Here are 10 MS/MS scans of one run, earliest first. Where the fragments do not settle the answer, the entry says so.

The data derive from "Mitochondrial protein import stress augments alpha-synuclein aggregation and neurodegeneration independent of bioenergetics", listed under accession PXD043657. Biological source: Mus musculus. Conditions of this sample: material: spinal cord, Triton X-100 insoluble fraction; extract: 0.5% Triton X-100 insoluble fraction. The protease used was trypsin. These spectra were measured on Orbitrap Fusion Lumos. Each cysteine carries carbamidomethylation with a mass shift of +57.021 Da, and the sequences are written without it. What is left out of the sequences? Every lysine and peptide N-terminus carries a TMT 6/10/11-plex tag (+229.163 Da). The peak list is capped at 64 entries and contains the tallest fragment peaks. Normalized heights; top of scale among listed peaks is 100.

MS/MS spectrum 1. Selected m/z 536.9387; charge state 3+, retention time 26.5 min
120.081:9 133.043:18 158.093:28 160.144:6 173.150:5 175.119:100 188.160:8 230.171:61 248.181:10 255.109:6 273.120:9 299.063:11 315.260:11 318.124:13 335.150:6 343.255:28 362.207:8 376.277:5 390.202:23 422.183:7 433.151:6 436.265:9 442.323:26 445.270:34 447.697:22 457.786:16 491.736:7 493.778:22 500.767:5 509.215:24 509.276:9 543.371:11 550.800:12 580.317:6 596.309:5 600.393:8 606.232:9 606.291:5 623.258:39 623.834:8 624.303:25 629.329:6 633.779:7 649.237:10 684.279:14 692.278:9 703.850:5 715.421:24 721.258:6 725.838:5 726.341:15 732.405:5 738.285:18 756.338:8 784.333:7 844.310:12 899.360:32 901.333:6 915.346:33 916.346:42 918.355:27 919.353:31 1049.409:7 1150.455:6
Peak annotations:
C(cam) immonium	133.043
y1-NH3	158.093
y1	175.119
cleaved tag	230.171
y4++	255.109
a1	315.260
y2-NH3	318.124
y2	335.150
b1	343.255
y3	422.183
b6++	436.265
b2	442.323
y7++	447.697
b7++	493.778
y4	509.215
b3	543.371
b8++	550.800
b4	600.393
y5-NH3	606.232
y5	623.258
y11++	633.779
b5	715.421
y6-NH3	721.258
y6	738.285
y9-NH3	1049.409
y10-NH3	1150.455
Top candidate: LVTGDRN[+0.9840]NSSCR [99%]

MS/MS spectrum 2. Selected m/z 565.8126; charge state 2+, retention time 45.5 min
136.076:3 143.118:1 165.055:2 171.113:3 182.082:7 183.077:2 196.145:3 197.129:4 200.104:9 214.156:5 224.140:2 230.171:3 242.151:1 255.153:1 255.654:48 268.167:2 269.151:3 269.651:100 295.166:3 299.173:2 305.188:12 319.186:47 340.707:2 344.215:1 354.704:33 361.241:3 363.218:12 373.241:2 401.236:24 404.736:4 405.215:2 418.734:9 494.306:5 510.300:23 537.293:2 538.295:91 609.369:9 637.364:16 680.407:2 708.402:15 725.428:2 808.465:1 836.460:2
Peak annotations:
Y immonium	136.076
internal VA-CO	143.118
internal VA	171.113
y1	182.082
internal AQ	200.104
internal QI-CO	214.156
cleaved tag	230.171
internal QI	242.151
b4++	269.651
y2	295.166
internal VAQ	299.173
b5++	319.186
b2	344.215
b6++	354.704
a3	373.241
b3	401.236
y3-H2O	405.215
b7++	418.734
a4	510.300
b4	538.295
a5	609.369
b5	637.364
a6	680.407
b6	708.402
a7	808.465
b7	836.460
Top candidate: GGGHVAQIY [99%]

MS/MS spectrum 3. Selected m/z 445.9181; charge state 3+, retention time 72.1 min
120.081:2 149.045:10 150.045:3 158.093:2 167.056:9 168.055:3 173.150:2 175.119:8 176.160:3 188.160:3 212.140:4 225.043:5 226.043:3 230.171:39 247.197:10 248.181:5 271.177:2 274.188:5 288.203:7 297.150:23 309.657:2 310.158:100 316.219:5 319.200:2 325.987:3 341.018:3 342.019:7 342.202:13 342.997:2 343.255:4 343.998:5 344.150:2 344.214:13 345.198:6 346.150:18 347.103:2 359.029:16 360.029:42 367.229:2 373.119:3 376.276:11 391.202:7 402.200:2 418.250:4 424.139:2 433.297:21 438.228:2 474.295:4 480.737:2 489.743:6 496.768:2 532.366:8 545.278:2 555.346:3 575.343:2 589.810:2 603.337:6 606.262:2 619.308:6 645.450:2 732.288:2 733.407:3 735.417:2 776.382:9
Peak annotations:
cleaved tag	230.171
a1	316.219
b1	344.214
y1	376.276
y5-NH3++	391.202
y2	433.297
y7++	496.768
y3	532.366
y4	645.450
Top candidate: NPPDIVGK with a calcium ion in place of two protons (+37.947 Da); the site is not settled [40%]

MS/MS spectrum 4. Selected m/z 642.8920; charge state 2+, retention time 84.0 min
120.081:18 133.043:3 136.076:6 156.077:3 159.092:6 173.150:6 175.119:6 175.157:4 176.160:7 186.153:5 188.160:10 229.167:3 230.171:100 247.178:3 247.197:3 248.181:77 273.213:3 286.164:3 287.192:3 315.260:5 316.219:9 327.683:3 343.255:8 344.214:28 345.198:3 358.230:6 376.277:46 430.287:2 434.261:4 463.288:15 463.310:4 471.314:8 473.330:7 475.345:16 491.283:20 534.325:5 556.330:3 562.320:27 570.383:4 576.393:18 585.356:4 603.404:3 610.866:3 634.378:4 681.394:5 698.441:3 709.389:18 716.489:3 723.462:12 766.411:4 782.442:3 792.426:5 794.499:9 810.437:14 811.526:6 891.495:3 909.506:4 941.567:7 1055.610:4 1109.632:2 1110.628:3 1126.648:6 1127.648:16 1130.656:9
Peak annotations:
F immonium	120.081
cleaved tag	230.171
a1	316.219
b1	344.214
y1	376.277
a2	463.288
y2	475.345
b2	491.283
a3	534.325
b3	562.320
y3	576.393
precursor-NH3++	634.378
a4	681.394
b4	709.389
y4	723.462
a5	782.442
b5-H2O	792.426
y5	794.499
b5	810.437
b6-H2O	891.495
b6	909.506
y6	941.567
Top candidate: NFAFTVK [99%]

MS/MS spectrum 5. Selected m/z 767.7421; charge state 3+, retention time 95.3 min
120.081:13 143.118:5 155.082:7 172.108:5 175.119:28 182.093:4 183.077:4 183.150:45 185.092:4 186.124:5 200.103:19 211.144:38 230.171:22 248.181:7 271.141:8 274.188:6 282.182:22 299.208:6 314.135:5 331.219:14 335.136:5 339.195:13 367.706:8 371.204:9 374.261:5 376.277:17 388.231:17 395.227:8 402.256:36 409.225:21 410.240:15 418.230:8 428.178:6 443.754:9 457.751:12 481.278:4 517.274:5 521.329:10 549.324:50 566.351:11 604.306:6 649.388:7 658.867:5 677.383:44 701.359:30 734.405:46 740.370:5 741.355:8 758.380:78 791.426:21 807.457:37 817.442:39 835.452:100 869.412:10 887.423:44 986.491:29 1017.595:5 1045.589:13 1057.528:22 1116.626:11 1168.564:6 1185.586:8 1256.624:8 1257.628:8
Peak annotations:
F immonium	120.081
internal GP	155.082
internal AQ-CO	172.108
y1	175.119
internal PL-CO	183.150
internal PS	185.092
internal AQ	200.103
internal PL	211.144
cleaved tag	230.171
internal AQA	271.141
y2	274.188
internal PLA	282.182
internal PSE	314.135
b1	331.219
y3-NH3	371.204
a2	374.261
y3	388.231
b2	402.256
internal PLAQ	410.240
internal PSEN	428.178
internal PLAQA	481.278
y4	517.274
a3	521.329
b3	549.324
y5	604.306
a4	649.388
b4	677.383
y6	701.359
b5	734.405
y7-H2O	740.370
y7-NH3	741.355
y7	758.380
a6	807.457
b6-H2O	817.442
b6	835.452
y8-H2O	869.412
y8	887.423
y9	986.491
a8	1017.595
b8	1045.589
y10	1057.528
b9	1116.626
y11-NH3	1168.564
y11	1185.586
y12	1256.624
y12 isotope	1257.628
Top candidate: TAFQGTPLAQAVEGPSENVR [99%]

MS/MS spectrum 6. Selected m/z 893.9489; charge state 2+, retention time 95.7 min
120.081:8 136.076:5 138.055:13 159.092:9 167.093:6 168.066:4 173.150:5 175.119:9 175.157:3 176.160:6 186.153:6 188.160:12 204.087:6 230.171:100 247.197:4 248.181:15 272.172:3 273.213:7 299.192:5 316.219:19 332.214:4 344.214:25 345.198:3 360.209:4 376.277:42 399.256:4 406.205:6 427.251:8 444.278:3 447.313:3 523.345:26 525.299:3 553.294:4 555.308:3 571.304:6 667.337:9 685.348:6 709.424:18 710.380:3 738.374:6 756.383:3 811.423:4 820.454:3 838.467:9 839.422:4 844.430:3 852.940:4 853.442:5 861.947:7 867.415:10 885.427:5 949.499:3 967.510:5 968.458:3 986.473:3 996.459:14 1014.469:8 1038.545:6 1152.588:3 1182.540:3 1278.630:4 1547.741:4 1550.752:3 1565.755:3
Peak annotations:
F immonium	120.081
W immonium	159.092
cleaved tag	230.171
a1	316.219
b1	344.214
y1	376.277
y2	523.345
y3	709.424
y4-H2O	820.454
y4	838.467
precursor-NH3++	885.427
y5-H2O	949.499
y5	967.510
y6	1038.545
y7	1152.588
Top candidate: NM[+31.9898]QNAEEWFK [90%]

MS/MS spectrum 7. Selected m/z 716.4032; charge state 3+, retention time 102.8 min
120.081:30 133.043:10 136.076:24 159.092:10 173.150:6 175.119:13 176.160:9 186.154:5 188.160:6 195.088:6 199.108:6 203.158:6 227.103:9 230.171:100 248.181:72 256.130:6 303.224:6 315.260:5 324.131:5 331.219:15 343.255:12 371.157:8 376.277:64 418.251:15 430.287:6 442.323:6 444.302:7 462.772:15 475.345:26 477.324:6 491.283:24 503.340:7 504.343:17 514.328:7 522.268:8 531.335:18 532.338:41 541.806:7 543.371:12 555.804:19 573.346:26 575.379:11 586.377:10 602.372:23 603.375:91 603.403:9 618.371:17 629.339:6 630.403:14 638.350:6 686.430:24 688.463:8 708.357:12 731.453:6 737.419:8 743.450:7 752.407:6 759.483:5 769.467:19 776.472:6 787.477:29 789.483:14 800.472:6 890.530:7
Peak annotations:
F immonium	120.081
W immonium	159.092
cleaved tag	230.171
a1	303.224
internal HGE	324.131
b1	331.219
y1	376.277
b2	444.302
b6++	462.772
y2	475.345
b7++	491.283
b8++	555.804
b3	573.346
y3-NH3	586.377
y3	603.403
b9++	629.339
b4	686.430
a5	759.483
b5-H2O	769.467
b5	787.477
y4	789.483
y5	890.530
Top candidate: TIELTHGEFTWQVK [99%]

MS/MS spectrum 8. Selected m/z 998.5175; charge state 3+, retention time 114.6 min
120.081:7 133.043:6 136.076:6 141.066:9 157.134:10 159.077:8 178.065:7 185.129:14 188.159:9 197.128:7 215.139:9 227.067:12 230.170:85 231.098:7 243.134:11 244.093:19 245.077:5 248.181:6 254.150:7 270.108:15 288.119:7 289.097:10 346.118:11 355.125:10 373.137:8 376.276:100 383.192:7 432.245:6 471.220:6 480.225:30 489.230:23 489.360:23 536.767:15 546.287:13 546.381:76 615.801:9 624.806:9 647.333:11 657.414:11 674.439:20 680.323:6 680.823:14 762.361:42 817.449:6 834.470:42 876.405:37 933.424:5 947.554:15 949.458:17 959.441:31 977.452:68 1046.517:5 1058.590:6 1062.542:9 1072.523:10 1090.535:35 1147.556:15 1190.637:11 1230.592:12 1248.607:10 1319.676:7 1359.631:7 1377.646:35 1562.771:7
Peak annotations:
C(cam) immonium	133.043
internal GT-H2O	141.066
internal IA-CO	157.134
internal GT	159.077
internal IA	185.129
internal TL-H2O	197.128
internal TL	215.139
internal ED-H2O	227.067
cleaved tag	230.170
internal TE	231.098
internal EI	243.134
internal DQ	244.093
internal ED	245.077
internal GTE-H2O	270.108
internal GTE	288.119
internal CQ	289.097
internal CQG	346.118
internal EDQ-H2O	355.125
internal EDQ	373.137
y1	376.276
b1	432.245
y2	489.360
b2	546.287
y3	546.381
b3	647.333
y4-NH3	657.414
y4	674.439
b4	762.361
y5-NH3	817.449
y5	834.470
b5	876.405
y6	947.554
a6	949.458
b6-H2O	959.441
b6	977.452
y7-NH3	1058.590
a7	1062.542
b7-H2O	1072.523
b7	1090.535
b8	1147.556
y8	1190.637
b9-H2O	1230.592
b9	1248.607
y9	1319.676
b10-H2O	1359.631
b10	1377.646
Top candidate: W[+15.9949]NTDNTLGTEIAIEDQICQGLK [90%]

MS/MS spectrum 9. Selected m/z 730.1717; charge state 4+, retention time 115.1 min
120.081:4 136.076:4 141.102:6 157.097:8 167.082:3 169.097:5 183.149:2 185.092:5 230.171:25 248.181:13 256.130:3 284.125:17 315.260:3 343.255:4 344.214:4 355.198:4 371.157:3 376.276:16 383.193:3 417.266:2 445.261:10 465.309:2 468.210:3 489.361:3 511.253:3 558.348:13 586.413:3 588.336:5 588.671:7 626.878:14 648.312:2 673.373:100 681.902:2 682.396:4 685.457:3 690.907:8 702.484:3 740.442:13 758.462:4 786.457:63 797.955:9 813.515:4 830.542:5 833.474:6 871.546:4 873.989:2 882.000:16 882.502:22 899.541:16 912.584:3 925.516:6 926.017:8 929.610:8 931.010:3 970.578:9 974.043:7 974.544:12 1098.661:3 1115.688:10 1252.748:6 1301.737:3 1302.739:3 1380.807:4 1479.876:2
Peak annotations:
internal AP-CO	141.102
internal PS-CO	157.097
internal PS-H2O	167.082
internal AP	169.097
internal PS	185.092
cleaved tag	230.171
internal APS	256.130
internal PAD	284.125
b1	344.214
internal SPAD	371.157
y1	376.276
internal PADV	383.193
a2	417.266
b2	445.261
y6++	465.309
internal PSPAD	468.210
internal PADVQ	511.253
b3	558.348
y13+++	588.336
y13+++ isotope	588.671
y8++	626.878
internal PADVQH	648.312
b4	673.373
y9-NH3++	682.396
y4-NH3	685.457
y9++	690.907
y4	702.484
y10++	740.442
a5	758.462
b5	786.457
y11++	797.955
y5-NH3	813.515
y5	830.542
y12++	833.474
a6	871.546
y13++	882.000
y13++ isotope	882.502
b6	899.541
y6-NH3	912.584
y14++	925.516
y14++ isotope	926.017
y6	929.610
b7	970.578
y15++	974.043
y15++ isotope	974.544
y7-NH3	1098.661
y7	1115.688
y8	1252.748
y9	1380.807
y10	1479.876
Top candidate: NTLDLIAPSPADVQHWVQGLRK at M+1 [99%]

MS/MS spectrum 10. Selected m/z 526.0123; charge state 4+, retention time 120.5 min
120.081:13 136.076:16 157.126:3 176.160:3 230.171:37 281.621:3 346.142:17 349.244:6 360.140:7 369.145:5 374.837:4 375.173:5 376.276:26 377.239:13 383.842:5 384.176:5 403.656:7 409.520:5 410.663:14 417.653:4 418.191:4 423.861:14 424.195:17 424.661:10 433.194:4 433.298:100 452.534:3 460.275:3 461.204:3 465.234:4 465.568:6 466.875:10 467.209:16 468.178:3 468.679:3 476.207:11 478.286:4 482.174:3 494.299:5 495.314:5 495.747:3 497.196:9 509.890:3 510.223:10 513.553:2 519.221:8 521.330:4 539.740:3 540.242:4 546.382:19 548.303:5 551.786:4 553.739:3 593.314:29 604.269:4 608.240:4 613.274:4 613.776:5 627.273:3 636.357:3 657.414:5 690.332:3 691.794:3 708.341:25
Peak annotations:
F immonium	120.081
Y immonium	136.076
cleaved tag	230.171
a1	349.244
y1	376.276
b1	377.239
y2	433.298
b2-H2O	460.275
b2	478.286
y3	546.382
y7++	551.786
b3	593.314
y4-H2O	657.414
b4-H2O	690.332
b4	708.341
Top candidate: FTDDYQLFEELGK plus a calcium ion in place of two protons (+37.947 Da), site not determined [90%]